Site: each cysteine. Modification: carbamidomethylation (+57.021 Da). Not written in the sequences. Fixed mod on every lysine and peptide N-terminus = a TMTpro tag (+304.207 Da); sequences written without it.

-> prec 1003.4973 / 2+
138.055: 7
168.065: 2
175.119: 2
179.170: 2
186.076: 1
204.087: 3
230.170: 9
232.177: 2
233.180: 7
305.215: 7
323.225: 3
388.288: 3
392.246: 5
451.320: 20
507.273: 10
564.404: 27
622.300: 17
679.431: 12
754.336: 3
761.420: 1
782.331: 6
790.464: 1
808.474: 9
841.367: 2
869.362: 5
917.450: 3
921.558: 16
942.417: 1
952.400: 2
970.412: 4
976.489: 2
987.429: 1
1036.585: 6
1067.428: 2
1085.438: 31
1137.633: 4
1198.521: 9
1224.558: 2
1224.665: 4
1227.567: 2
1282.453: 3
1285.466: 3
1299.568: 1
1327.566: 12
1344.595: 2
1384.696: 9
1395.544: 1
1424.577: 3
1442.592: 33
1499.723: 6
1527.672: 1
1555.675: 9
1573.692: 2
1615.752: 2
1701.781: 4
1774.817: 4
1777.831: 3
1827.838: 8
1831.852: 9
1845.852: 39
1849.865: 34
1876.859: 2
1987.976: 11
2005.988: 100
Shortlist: {"SDDCSTDLEDLK": "secure, 99%"}
Modified residues: only the fixed ones
Calculated mass: 2004.9807 Da
Share of listed intensity explained: 68%
Bond coverage: 11 of 11
Stretches of unproven order: none
Labelled peaks:
451.320  y1 +K
564.404  y2 +L
679.431  y3 +D
808.474  y4 +E
921.558  y5 +L
1036.585  y6 +D
1137.633  y7 +T
1224.665  y8 +S
1384.696  y9 +C
1499.723  y10 +D
392.246  b1 +S
507.273  b2 +D
622.300  b3 +D
782.331  b4 +C
869.362  b5 +S
970.412  b6 +T
1085.438  b7 +D
1198.521  b8 +L
1327.566  b9 +E
1442.592  b10 +D
1555.675  b11 +L
790.464  y4-H2O
952.400  b6-H2O
1067.428  b7-H2O
1424.577  b10-H2O
754.336  a4
841.367  a5
942.417  a6
1299.568  a9
1527.672  a11
2005.988  p
305.215  tag ion

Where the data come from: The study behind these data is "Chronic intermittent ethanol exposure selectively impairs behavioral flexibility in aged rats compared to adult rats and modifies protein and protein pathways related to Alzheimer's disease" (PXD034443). The sample was taken from Rattus norvegicus. Recorded for this sample: material: hippocampus; time: aged (70 weeks old at start); tmt mix: ethanol gavage and water gavage rats; fraction: 9. Proteolysis was carried out with trypsin. The instrument used was Q Exactive HF.